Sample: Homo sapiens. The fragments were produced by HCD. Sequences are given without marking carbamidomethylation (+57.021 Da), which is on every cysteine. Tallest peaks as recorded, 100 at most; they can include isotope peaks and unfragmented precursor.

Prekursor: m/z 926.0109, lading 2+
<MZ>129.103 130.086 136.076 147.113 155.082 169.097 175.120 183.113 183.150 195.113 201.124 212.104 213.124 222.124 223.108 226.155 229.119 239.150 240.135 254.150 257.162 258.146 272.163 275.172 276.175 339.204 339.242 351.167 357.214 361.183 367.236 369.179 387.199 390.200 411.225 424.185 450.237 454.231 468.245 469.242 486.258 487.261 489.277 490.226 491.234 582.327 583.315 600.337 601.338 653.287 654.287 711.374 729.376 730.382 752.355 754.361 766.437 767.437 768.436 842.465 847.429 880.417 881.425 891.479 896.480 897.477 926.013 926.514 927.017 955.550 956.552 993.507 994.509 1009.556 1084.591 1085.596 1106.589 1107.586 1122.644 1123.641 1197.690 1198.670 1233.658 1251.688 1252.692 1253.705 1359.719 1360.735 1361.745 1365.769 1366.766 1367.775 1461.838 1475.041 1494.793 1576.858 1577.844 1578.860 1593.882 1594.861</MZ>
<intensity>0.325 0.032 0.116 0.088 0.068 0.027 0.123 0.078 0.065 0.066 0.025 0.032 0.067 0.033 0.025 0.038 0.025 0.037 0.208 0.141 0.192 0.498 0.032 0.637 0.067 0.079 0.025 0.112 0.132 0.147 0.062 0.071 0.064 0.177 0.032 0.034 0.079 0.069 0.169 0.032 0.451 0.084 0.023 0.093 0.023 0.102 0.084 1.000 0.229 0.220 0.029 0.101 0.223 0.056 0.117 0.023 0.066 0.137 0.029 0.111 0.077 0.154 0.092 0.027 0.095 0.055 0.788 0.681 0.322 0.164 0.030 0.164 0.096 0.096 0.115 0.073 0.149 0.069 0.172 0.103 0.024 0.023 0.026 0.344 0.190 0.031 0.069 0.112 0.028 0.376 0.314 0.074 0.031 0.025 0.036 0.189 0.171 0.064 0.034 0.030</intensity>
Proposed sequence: KEVEPALELLEPIDQK
P(correct): 99%
Elemental formula: C83H139N19O28 | Theoretical neutral mass: 1850.0037 Da | Mass error: +1.9 ppm | Cleavages seen: 13 of 15 | Species: Homo sapiens | Neutral mass: 1850.007 Da | Order not fixed by the main ion series: K1-E2, P12-I13
Peak annotations: y1-18 (129.103), y1-17 (130.086), y1 (147.113), internal PA (169.097), internal EV-28 (201.124), internal EV (229.119), b2-18 (240.135), y2-18 (257.162), b2 (258.146), y2 (275.172), y2 isotope (276.175), b3-18 (339.204), b3 (357.214), y3 (390.200), internal EPAL (411.225), internal PIDQ (454.231), b4-18 (468.245), b4 (486.258), b4 isotope (487.261), y5-18 (582.327), b5 (583.315), y5 (600.337), y5 isotope (601.338), y6-18 (711.374), y6 (729.376), y6 isotope (730.382), b7 (767.437), b7 isotope (768.436), y7 (842.465), b8 (896.480), b8 isotope (897.477), parent^2 (926.013), parent^2 isotope (926.514), parent^2 2nd isotope (927.017), y8 (955.550), y8 isotope (956.552), b9 (1009.556), y9 (1084.591), y9 isotope (1085.596), b10 (1122.644), b10 isotope (1123.641), y10 (1197.690), b11 (1251.688), b11 isotope (1252.692), b11 2nd isotope (1253.705), y12 (1365.769), y12 isotope (1366.766), y12 2nd isotope (1367.775), b13 (1461.838), b14 (1576.858), y14 (1593.882)